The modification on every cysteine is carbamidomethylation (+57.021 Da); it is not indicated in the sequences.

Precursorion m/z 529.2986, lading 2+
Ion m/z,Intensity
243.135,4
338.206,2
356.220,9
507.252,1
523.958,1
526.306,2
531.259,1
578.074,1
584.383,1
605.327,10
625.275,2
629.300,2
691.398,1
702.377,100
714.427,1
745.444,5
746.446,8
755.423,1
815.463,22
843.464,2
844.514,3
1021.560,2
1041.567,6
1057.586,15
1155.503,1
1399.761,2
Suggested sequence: ELLPTK[hydroxyisobutyryl]DR - 40%; or anything else - 60%
Observed mass: 1056.583 Da
Explained peaks: 243.135: b2, 338.206: b3-H2O, 356.220: b3, 605.327: y4, 702.377: y5, 815.463: y6, 1057.586: precursor

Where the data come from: organism=Mus musculus. Experimental condition: material: kidney. The proteins had been digested by trypsin. MS instrument: timsTOF Pro. Note that fragments of known charge are reported as if singly charged.